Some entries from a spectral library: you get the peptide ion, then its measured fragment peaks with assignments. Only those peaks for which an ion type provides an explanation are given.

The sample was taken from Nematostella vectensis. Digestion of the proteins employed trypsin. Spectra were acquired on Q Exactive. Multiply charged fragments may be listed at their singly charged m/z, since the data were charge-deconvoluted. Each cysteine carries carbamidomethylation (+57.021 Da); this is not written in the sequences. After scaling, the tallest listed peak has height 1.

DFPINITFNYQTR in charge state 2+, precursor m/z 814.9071
(120.081 0.27) [imm F]
(136.076 0.08) [imm Y]
(175.119 0.12) [y1]
(183.149 0.40) [internal PI-28]
(200.139 0.04) [internal IN-28]
(211.144 0.23) [internal PI]
(228.134 0.10) [internal IN]
(235.107 0.17) [a2]
(263.103 0.11) [b2]
(276.166 0.04) [y2]
(325.186 0.37) [internal PIN]
(360.155 0.15) [b3]
(438.272 0.08) [internal PINI]
(473.239 0.03) [b4]
(539.320 0.03) [internal PINIT]
(567.288 0.09) [y4]
(675.347 0.10) [y11-17^2+]
(681.336 0.08) [y5]
(828.400 0.30) [y6]
(929.446 1.00) [y7]
(1042.525 0.21) [y8]
(1139.538 0.03) [y9-17]
(1156.573 0.67) [y9]
(1269.657 0.12) [y10]
(1366.718 0.38) [y11]
Match confidence: 0.99